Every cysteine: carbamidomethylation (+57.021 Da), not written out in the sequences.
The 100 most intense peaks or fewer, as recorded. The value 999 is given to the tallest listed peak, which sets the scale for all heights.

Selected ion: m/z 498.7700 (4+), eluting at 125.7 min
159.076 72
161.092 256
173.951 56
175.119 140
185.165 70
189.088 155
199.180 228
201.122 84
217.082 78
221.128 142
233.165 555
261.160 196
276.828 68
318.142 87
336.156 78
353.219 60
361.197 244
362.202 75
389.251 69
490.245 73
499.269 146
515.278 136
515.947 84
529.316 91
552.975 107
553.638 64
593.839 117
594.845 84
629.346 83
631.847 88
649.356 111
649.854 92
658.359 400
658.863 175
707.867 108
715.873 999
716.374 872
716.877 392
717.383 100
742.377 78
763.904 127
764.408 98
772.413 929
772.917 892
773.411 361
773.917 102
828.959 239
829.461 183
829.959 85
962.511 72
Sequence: STFLIDEEGRIIKEWR [0.99]
Theoretical neutral mass: 1991.0476 Da
Error: +1.6 ppm
Share of listed intensity explained: 79%
Backbone bonds with an ion: 10 of 15
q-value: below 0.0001
From protein: thioredoxin-dependent peroxiredoxin (aq_495, O66785)
Protein positions: 124-139
Precursor neutral mass: 1991.051 Da
Residues whose order the peaks leave open: S1-T2, G9-K13
Ions assigned: y11++ = 715.87, y12++ = 772.41, y12++ iso1 = 772.92, y11++ iso1 = 716.37, int(FL-CO) = 233.17, y10++ = 658.36, y11++ iso2 = 716.88, a2+ = 161.09, y2+ = 361.20, y13++ = 828.96, int(FL) = 261.16, y13++ iso1 = 829.46, y10++ iso1 = 658.86, b2+ = 189.09, y1+ = 175.12, y12+++ = 515.28, y12-NH3++ = 763.90, y9++ = 593.84, y10-H2O++ = 649.36, y13+++ = 552.98, y11++ iso3 = 717.38, y12-NH3++ iso1 = 764.41, y10-H2O++ iso1 = 649.85, y8++ = 529.32, b3-H2O+ = 318.14, y13++ iso2 = 829.96, b3+ = 336.16, y2+ iso1 = 362.20, y3+ = 490.25, y8+++ = 353.22

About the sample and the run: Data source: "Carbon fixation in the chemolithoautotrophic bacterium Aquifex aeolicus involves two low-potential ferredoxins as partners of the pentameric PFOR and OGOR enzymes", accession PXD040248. In terms of species, the sample is from Aquifex aeolicus. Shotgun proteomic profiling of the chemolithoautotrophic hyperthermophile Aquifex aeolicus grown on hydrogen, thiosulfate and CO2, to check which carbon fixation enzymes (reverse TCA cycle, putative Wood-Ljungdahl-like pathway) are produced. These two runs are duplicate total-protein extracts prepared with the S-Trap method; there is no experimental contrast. Recorded for this sample: strain: VF5; material: cells; medium: SME mineral medium with H2/CO2 and thiosulfate; time: late exponential phase; extract: soluble fraction. Cleavage enzyme: trypsin. Spectra were acquired by HCD fragmentation; the instrument was Q Exactive.